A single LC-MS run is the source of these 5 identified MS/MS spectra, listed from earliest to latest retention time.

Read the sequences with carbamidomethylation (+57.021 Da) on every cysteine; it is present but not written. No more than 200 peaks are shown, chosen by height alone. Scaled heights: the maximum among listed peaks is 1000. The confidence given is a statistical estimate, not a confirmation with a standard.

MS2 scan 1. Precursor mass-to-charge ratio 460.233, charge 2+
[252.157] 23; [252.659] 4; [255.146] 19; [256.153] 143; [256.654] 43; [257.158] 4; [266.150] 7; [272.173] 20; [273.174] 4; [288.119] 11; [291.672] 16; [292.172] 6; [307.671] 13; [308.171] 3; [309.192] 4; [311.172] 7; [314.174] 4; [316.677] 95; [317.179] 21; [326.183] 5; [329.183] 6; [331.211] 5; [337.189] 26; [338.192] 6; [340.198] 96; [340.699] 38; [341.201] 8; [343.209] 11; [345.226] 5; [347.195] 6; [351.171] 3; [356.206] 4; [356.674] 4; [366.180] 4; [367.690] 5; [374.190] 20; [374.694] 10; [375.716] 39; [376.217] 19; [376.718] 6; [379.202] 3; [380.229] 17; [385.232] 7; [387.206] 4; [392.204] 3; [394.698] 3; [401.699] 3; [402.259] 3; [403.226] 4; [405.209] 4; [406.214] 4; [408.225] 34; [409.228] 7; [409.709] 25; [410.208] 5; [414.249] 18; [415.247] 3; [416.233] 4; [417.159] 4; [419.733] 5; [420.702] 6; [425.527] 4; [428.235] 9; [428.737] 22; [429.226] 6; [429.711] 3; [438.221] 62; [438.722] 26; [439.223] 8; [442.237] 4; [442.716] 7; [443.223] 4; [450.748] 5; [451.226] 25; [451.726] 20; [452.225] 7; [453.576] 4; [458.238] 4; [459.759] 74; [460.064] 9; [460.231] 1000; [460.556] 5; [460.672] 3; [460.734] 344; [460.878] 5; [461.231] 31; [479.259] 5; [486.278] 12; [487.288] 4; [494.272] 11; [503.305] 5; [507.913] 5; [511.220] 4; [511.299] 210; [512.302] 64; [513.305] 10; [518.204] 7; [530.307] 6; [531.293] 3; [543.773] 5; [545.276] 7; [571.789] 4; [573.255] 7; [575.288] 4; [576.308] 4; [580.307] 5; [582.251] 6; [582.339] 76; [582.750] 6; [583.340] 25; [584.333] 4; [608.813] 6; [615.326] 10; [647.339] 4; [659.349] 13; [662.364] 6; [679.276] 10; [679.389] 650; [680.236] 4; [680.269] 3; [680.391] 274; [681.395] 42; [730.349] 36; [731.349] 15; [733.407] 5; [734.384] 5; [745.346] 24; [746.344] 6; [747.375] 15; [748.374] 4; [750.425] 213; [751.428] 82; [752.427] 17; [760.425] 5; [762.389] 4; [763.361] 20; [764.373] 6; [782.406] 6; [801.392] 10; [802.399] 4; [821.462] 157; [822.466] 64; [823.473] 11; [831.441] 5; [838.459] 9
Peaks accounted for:
m/z 252.157: y4^2+
m/z 252.659: y4^2+ 13C
m/z 288.119: b3
m/z 307.671: y5-H2O^2+
m/z 308.171: y5-H2O^2+ 13C
m/z 316.677: y5^2+
m/z 317.179: y5^2+ 13C
m/z 374.190: y6^2+
m/z 374.694: y6^2+ 13C
m/z 385.232: y3-NH3
m/z 402.259: y3
m/z 409.709: y7^2+
m/z 410.208: y7^2+ 13C
m/z 417.159: b4
m/z 451.226: p-H2O^2+
m/z 451.726: p-H2O^2+ 13C
m/z 452.225: p-H2O^2+ 13C2
m/z 460.231: p^2+
m/z 460.734: p^2+ 13C
m/z 486.278: y4-NH3
m/z 503.305: y4
m/z 518.204: b5
m/z 615.326: y5-NH3
m/z 730.349: y6-NH3
m/z 731.349: y6-NH3 13C
m/z 745.346: b7
m/z 746.344: b7 13C
m/z 747.375: y6
m/z 748.374: y6 13C
m/z 801.392: y7-NH3
m/z 802.399: y7-NH3 13C
Call: TADETARR
How sure: 0.90
Taxon: Myxococcus xanthus

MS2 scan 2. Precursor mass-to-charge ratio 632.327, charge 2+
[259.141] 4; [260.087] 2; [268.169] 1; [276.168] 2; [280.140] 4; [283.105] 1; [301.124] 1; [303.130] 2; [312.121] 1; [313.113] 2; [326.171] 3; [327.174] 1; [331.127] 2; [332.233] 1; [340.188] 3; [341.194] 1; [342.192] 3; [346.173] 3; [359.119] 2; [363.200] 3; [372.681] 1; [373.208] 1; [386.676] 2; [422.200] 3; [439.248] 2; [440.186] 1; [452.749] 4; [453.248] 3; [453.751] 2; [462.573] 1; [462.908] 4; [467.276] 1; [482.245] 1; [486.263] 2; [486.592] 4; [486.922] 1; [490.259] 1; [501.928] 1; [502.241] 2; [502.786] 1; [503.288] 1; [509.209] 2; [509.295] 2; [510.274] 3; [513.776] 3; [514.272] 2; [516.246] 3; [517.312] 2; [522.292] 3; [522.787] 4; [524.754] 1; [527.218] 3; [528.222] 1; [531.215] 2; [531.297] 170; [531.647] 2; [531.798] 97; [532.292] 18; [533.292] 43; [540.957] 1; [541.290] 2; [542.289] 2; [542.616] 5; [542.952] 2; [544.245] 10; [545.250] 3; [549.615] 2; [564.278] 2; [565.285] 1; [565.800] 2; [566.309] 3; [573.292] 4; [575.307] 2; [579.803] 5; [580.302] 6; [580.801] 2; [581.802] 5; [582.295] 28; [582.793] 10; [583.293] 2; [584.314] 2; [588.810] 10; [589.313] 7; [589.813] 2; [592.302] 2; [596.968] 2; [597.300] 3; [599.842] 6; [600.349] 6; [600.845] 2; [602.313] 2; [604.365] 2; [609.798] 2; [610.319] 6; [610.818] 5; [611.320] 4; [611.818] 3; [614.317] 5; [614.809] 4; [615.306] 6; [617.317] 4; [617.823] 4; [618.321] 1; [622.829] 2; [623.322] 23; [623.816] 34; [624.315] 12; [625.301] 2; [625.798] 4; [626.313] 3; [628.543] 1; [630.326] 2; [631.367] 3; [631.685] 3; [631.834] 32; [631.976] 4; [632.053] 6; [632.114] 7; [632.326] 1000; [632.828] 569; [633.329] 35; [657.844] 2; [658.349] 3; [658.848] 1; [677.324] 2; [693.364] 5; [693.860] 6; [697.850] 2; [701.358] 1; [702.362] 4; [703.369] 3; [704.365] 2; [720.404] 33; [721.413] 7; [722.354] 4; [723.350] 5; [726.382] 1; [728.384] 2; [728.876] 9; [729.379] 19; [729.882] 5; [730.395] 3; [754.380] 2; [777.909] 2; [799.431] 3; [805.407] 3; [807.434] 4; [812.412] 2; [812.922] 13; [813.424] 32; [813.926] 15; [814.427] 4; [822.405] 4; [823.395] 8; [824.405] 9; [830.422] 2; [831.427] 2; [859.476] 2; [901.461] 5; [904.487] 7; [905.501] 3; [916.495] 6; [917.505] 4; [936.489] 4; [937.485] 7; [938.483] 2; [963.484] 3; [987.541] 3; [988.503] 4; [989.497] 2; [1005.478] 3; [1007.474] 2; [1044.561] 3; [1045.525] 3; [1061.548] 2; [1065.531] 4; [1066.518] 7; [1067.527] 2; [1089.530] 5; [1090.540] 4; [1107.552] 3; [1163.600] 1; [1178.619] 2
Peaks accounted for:
m/z 259.141: y2-NH3
m/z 260.087: b3
m/z 276.168: y2
m/z 303.130: a4
m/z 313.113: b4-H2O
m/z 331.127: b4
m/z 342.192: int GAGR
m/z 346.173: y3-NH3
m/z 363.200: y3
m/z 467.276: y8^2+
m/z 502.786: y9^2+
m/z 503.288: y9^2+ 13C
m/z 510.274: y4
m/z 522.292: y10-H2O^2+
m/z 522.787: y10-NH3^2+
m/z 527.218: b6-NH3
m/z 528.222: b6-NH3 13C
m/z 531.297: y10^2+
m/z 531.798: y10^2+ 13C
m/z 544.245: b6
m/z 545.250: b6 13C
m/z 579.803: y11-H2O^2+
m/z 580.302: y11-NH3^2+
m/z 580.801: y11-NH3^2+ 13C
m/z 588.810: y11^2+
m/z 589.313: y11^2+ 13C
m/z 589.813: y11^2+ 13C2
m/z 623.322: p-H2O^2+
m/z 623.816: p-NH3^2+
m/z 624.315: p-NH3^2+ 13C
m/z 632.326: p^2+
m/z 632.828: p^2+ 13C
m/z 633.329: p^2+ 13C2
m/z 720.404: y6
m/z 721.413: y6 13C
m/z 754.380: b8
m/z 859.476: y7-NH3
m/z 901.461: b9
m/z 916.495: y8-NH3
m/z 917.505: y8-NH3 13C
m/z 987.541: y9-NH3
m/z 988.503: b10
m/z 1044.561: y10-NH3
m/z 1089.530: b11
m/z 1090.540: b11 13C
Call: SN[+0.9840]GAGRPIFSTR
How sure: 0.99
Taxon: Myxococcus xanthus

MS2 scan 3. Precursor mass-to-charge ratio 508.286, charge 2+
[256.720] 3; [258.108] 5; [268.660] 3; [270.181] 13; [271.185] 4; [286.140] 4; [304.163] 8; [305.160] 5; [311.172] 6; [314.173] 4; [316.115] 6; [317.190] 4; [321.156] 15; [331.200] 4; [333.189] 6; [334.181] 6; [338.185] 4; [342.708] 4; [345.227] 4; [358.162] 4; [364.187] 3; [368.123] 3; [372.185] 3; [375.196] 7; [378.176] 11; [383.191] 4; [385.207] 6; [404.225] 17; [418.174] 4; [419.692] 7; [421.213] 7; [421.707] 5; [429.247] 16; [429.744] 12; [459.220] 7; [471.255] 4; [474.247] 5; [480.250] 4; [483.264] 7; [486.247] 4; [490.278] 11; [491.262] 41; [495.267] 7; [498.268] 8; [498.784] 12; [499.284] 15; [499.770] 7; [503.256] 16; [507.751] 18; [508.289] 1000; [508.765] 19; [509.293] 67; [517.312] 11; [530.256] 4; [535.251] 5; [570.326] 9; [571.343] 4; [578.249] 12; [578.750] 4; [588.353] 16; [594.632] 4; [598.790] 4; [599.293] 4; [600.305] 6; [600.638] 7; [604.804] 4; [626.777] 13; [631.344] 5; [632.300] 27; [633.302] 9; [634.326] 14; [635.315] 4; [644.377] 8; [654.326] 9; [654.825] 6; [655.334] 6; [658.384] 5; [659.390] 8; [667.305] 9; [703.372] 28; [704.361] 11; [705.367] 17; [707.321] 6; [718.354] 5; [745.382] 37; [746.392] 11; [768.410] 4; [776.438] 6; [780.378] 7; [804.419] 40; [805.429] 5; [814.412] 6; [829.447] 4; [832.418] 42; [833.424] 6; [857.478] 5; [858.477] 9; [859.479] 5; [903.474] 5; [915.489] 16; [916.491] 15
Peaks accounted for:
m/z 270.181: b3
m/z 271.185: b3 13C
m/z 304.163: y2
m/z 364.187: y6-H2O^2+
m/z 375.196: y3
m/z 498.784: p-H2O^2+
m/z 499.284: p-H2O^2+ 13C
m/z 503.256: y4
m/z 632.300: y5
m/z 633.302: y5 13C
m/z 745.382: y6
m/z 746.392: y6 13C
m/z 858.477: y7
m/z 859.479: y7 13C
m/z 915.489: y8
m/z 916.491: y8 13C
Call: VGLLEQAER at M+1
How sure: 0.99
Taxon: Myxococcus xanthus

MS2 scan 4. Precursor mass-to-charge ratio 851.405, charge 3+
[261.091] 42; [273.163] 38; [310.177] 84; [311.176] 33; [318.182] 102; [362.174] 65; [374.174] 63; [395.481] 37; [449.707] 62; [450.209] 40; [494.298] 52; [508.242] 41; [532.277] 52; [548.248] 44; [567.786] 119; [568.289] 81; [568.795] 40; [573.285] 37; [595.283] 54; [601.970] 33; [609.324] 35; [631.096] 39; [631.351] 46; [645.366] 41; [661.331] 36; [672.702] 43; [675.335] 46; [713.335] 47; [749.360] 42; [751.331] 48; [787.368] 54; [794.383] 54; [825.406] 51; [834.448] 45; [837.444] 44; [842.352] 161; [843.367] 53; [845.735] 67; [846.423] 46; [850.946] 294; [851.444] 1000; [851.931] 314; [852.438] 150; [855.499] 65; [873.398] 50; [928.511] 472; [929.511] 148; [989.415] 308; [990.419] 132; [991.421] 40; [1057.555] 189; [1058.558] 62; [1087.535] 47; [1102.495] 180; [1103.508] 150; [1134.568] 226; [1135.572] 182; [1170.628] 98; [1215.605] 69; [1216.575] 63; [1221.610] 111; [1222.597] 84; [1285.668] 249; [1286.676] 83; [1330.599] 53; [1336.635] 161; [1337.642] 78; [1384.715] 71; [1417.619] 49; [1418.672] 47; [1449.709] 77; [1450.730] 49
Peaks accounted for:
m/z 310.177: y2
m/z 494.298: y4
m/z 508.242: b4
m/z 567.786: y10^2+
m/z 568.289: y10^2+ 13C
m/z 568.795: y10^2+ 13C2
m/z 595.283: b5
m/z 609.324: y5
m/z 842.352: b7
m/z 846.423: y15-H2O^2+
m/z 989.415: b8
m/z 990.419: b8 13C
m/z 991.421: b8 13C2
m/z 1102.495: b9
m/z 1134.568: y10
m/z 1135.572: y10 13C
m/z 1221.610: y11
m/z 1330.599: b11
m/z 1336.635: y12
m/z 1337.642: y12 13C
m/z 1417.619: b12
m/z 1449.709: y13
Call: HEQLSSCFLLDSPADELDAIYK at M+1
How sure: 0.99
Taxon: Myxococcus xanthus

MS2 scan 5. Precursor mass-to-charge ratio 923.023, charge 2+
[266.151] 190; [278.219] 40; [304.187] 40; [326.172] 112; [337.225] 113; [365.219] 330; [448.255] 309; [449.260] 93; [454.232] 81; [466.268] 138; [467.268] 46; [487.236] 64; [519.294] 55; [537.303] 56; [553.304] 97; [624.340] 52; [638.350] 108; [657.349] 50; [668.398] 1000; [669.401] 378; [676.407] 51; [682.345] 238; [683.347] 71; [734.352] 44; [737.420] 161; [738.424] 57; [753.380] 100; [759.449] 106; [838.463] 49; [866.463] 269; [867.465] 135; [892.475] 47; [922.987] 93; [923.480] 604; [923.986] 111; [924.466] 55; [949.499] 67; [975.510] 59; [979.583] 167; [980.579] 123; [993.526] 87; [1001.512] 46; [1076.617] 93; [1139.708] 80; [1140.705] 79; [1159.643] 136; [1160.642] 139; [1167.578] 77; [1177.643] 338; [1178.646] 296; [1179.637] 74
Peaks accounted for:
m/z 266.151: int PPA
m/z 304.187: y3
m/z 326.172: int PLD
m/z 365.219: int PPAV
m/z 454.232: int PLDQ
m/z 466.268: int PPAVT
m/z 467.268: int PPAVT 13C
m/z 537.303: int PPAVTA
m/z 638.350: b6
m/z 668.398: y7
m/z 669.401: y7 13C
m/z 682.345: int PLDQVE
m/z 683.347: int PLDQVE 13C
m/z 737.420: b7
m/z 738.424: b7 13C
m/z 838.463: a8
m/z 866.463: b8
m/z 867.465: b8 13C
m/z 979.583: y10
m/z 980.579: y10 13C
m/z 1159.643: b11-H2O
m/z 1160.642: b11-H2O 13C
m/z 1177.643: b11
m/z 1178.646: b11 13C
Call: IAPLDQVEPLTPPAVTAL
How sure: 0.90
Taxon: Myxococcus xanthus

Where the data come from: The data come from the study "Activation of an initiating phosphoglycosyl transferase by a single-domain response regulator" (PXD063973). The specimen is from Myxococcus xanthus DK 1622. The sample: strain: DK1622 background; material: cells. Enzymatic digestion was performed using trypsin. Precursors were fragmented using HCD; instrument: Orbitrap Exploris 480.